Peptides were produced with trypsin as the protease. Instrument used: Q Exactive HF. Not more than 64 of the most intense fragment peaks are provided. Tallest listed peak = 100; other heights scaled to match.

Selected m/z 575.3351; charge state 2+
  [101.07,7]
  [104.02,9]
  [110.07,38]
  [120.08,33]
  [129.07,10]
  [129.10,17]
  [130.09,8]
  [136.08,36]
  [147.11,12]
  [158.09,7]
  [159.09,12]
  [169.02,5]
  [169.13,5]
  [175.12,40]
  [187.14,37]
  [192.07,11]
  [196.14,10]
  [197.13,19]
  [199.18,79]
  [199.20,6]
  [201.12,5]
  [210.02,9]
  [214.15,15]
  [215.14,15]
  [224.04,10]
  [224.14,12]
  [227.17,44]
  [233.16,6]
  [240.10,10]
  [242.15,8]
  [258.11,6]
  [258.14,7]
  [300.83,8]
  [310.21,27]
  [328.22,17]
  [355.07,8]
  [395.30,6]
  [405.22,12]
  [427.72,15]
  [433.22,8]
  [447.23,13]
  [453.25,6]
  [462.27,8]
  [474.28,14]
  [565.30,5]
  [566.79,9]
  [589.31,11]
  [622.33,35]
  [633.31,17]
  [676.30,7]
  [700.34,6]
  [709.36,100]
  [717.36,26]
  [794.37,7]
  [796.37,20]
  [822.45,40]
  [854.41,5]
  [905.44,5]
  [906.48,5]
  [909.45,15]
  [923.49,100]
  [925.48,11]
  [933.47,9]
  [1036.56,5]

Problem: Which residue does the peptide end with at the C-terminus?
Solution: R (arginine).

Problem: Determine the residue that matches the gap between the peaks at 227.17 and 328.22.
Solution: The residue mass of threonine (T) is 101.05, which matches the gap of 101.05.

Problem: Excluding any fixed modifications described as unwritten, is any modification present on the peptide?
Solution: No modifications to list.

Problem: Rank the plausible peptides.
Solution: {"LLTLSGYQVR": "almost certain, 99%"}

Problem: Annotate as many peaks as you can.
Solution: 175.12 (y(1) +R), 565.30 (y(4) +YQV), 622.33 (y(5) +G), 709.36 (y(6) +S), 822.45 (y(7) +L), 923.49 (y(8) +T), 227.17 (b(2) +LL), 328.22 (b(3) +T), 158.09 (y(1)-NH3), 453.25 (y(8)-H2O²⁺), 310.21 (b(3)-H2O), 199.18 (a(2)), 187.14 (internal-LT-CO), 197.13 (internal-LT-H2O), 201.12 (internal-LS), 215.14 (internal-LT), 258.14 (internal-LSG), 101.07 (Imm-Q), 136.08 (Imm-Y)

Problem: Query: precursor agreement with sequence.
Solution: From the calculated m/z, 575.3350, an error of +0.3 ppm follows.

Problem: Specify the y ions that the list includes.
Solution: y1, y4, y5, y6, y7 and y8.

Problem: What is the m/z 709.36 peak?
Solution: That peak, m/z 709.36, is y(6): the last 6 residues (SGYQVR), charge 1+.